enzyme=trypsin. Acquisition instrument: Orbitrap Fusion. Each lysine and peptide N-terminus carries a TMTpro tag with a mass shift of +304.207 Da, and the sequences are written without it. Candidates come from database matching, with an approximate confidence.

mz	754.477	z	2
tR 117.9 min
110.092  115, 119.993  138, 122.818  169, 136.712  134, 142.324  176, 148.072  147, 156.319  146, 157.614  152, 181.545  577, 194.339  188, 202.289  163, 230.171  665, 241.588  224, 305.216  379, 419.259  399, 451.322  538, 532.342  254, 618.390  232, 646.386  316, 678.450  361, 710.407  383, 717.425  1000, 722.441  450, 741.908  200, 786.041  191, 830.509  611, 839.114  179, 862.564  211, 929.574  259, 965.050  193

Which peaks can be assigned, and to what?
451.322 → y1 +K
678.450 → y3 +VQ
862.564 → y5 +AI
419.259 → b1 +N
532.342 → b2 +L
646.386 → b3 +N
717.425 → b4 +A
830.509 → b5 +I
929.574 → b6 +V
618.390 → a3
305.216 → intact tag

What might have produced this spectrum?
- NLNAIVQK: almost certain

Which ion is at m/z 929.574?
That peak, m/z 929.574, is b6: the first 6 residues (NLNAIV), charge 1+.

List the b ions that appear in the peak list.
b1, b2, b3, b4, b5 and b6.

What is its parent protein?
Coronin-1A (Coro1a, O89053), residues 439 to 446.

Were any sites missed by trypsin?
None.